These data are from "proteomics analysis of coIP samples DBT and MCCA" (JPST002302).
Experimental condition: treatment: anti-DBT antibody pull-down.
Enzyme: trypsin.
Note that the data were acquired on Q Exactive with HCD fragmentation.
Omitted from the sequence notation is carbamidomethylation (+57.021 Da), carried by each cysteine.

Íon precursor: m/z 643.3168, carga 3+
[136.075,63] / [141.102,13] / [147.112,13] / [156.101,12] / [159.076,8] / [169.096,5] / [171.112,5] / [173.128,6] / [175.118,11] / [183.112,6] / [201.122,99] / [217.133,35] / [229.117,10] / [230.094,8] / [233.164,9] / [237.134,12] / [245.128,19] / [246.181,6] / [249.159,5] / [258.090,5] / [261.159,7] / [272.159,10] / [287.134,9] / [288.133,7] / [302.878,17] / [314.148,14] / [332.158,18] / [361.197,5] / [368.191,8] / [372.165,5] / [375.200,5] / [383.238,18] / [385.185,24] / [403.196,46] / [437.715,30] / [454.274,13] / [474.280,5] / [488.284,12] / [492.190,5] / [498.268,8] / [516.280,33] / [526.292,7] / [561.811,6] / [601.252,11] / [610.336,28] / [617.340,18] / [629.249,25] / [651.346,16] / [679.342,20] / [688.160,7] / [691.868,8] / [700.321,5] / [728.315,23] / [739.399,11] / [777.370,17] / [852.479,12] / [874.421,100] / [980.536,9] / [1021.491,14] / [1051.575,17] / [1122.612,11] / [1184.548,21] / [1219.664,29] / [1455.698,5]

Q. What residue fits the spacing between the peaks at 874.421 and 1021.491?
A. A residue mass of 147.068, that of phenylalanine (F), matches the observed gap of 147.070.

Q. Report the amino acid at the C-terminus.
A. It is lysine (K).

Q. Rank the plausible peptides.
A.
  DIPFSAIYFPCYAHVK (almost certain, 99%)

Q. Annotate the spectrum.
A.
imm(Y) 136.075
y1 147.112
a2 201.122
b2 229.117
y2 246.181
int SAI 272.159
int PFS-H2O 314.148
int PFS 332.158
int YAH 372.165
y3 383.238
int PFSA 403.196
y7²⁺ 437.715
y4 454.274
int PCYA 492.190
int PFSAI 516.280
y5 617.340
int PCYAH 629.249
int PFSAIY 679.342
int PCYAHV 728.315
y6 777.370
y7 874.421
y8 1021.491
y9 1184.548
y12 1455.698